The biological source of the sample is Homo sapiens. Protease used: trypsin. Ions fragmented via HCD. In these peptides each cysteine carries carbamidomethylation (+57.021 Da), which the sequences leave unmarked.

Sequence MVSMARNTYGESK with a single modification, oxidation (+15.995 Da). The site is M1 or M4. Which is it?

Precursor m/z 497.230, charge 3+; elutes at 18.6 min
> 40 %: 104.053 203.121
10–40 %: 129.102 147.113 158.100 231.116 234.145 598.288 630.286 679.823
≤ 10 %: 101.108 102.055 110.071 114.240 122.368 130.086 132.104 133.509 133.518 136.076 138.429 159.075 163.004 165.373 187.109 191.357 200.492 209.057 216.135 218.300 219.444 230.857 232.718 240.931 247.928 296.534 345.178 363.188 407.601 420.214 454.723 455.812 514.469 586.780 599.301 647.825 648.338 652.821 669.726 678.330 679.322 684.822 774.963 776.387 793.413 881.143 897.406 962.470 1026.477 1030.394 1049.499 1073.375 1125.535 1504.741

ion(s): b2 at 231.116, y11²⁺ at 630.286 and y12²⁺ at 679.823 | fits: M4 | does not fit: M1. The residue carrying it is M4: MVSM(+15.99)ARNTYGESK.

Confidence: 99%
Peak assignments: Imm-K at 101.108, Imm-E at 102.055, Imm-M at 104.053, y1-H2O at 129.102, y1-NH3 at 130.086, Imm-Y at 136.076, y1 at 147.113, int VS at 187.109, a2 at 203.121, y2-H2O at 216.135, b2 at 231.116, y2 at 234.145, y3-H2O at 345.178, y3 at 363.188, y11-CH4SO²⁺ at 598.288, y11²⁺ at 630.286, y12-CH4SO²⁺ at 647.825, y12²⁺ at 679.823